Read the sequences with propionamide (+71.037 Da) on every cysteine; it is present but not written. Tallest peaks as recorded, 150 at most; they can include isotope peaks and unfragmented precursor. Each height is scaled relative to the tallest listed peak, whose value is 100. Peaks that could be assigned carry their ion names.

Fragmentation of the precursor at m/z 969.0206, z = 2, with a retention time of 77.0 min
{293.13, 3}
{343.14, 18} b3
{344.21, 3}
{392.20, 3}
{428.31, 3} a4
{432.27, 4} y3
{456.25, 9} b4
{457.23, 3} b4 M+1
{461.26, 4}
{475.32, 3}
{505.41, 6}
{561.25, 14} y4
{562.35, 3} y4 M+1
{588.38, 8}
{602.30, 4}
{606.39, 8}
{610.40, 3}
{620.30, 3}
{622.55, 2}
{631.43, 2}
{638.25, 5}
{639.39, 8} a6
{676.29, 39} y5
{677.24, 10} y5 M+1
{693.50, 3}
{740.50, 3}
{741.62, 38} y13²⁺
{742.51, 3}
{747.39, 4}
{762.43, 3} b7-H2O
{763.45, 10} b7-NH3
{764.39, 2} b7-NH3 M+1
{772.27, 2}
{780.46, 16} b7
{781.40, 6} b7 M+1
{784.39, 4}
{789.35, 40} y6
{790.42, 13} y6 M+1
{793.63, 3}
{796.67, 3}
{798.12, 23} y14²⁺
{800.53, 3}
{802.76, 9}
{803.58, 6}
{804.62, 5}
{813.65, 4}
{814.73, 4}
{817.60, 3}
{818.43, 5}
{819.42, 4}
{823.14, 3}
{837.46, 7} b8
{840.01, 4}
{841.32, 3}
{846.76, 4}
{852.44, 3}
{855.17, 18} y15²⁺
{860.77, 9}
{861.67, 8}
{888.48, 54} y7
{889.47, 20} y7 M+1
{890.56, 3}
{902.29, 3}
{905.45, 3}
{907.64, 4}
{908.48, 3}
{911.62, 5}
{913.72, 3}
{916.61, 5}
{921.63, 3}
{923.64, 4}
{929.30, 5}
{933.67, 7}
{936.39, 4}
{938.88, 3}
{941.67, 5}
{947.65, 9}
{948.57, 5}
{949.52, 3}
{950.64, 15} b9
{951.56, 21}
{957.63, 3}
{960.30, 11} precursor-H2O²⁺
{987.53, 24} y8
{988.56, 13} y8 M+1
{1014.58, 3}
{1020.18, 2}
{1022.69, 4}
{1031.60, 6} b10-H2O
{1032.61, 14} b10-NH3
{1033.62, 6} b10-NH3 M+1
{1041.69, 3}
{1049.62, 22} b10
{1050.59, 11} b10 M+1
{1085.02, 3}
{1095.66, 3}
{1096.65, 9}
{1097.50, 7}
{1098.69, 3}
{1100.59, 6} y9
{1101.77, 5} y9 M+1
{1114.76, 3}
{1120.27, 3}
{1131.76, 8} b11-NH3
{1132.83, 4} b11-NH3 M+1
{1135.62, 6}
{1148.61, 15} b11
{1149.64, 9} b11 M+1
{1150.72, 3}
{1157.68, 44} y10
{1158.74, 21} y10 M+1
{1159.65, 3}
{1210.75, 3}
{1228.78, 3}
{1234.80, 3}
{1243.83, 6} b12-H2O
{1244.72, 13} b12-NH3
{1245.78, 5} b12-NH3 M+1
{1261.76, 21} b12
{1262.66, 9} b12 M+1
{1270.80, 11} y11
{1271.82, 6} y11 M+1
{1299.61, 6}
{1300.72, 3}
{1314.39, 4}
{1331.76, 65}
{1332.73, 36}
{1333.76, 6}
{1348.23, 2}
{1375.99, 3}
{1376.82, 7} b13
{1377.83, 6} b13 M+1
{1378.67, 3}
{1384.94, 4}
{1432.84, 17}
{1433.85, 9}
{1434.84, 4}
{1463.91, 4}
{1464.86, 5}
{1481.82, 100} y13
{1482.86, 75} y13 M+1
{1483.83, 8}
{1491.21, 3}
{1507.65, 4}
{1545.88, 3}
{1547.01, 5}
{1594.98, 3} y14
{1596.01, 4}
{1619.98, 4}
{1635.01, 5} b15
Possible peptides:
  DINLPNLGLVVIDEEQR | 99%
PTMs: none
Formula: C84H141N23O29
Error: +0.0 ppm
Share of listed intensity explained: 62%
Bonds covered: 13 of 16
Protein: Transcription-repair-coupling factor (mfd, Q181A0)
Protein's organism: Clostridioides difficile
Residues the ladder does not order: D1-I2, P5-N6, Q16-R17

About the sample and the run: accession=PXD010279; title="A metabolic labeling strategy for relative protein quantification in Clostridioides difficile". Derived from Clostridioides difficile 630. The sample: strain: 630Δerm; material: cells; extract: cytosolic protein fraction; medium: brain heart infusion (BHI) complex medium; time: late exponential phase; internal standard: 15N-labelled cells grown on 15N-CDCM. Protease for the digest: trypsin. Acquired on LTQ Orbitrap Velos with CID. The fragment scans are low resolution (about ±0.5 m/z).